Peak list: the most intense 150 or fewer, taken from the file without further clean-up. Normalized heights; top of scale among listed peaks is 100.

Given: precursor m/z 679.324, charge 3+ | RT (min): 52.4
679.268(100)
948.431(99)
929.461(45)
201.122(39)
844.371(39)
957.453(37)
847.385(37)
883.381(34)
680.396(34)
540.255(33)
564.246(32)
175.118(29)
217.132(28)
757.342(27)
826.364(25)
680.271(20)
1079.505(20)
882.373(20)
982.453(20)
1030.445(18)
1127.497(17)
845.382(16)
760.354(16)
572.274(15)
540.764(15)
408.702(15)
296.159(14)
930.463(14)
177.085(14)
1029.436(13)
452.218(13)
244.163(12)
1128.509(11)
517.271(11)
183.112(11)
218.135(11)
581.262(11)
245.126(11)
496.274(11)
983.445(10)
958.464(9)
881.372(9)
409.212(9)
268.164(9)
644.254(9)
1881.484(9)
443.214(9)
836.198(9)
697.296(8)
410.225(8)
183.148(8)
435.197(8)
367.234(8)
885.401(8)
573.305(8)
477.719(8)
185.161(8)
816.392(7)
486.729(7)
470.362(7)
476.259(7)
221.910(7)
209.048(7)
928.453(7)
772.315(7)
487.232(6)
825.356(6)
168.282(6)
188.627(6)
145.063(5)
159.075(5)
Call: DGRIEADSLPPIGAHAGDSSA, highly likely
Modifications: none; Cleavages seen: 8 of 20; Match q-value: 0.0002; From protein: Putative transporter subunit: ATP-binding component of ABC superfamily (ybbA, A0A0K2G6Z6); Position in protein: 214-234; Species: Nitrospira moscoviensis; Residues the ladder does not order: D1-D7, G13-A14, H15-S19, S20-A21
Ion assignments: 929.461 = a9, 844.371 = b8, 957.453 = b9, 540.255 = y12 2+, 757.342 = b7, 826.364 = b8-H2O, 1079.505 = y12, 982.453 = y11, 845.382 = b8 isotope, 930.463 = a9 isotope, 177.085 = y2, 958.464 = b9 isotope, 268.164 = int(PIG), 644.254 = y7, 885.401 = y10, 476.259 = int(PIGAH), 772.315 = y9, 145.063 = a2, 159.075 = y2-H2O

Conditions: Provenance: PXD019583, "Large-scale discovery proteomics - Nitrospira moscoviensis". The sample was taken from Nitrospira moscoviensis. Experimental condition: run type: fraction series; strain: M-1; genome: NZ_CP011801.1; material: cells; medium: NOB mineral salts medium with nitrite; setting: membrane bioreactor, steady state; extract: soluble protein fraction, high pH reversed-phase fractionated; fraction: high pH fraction 2. Protease used: trypsin. Tandem mass spectra were obtained on Q Exactive.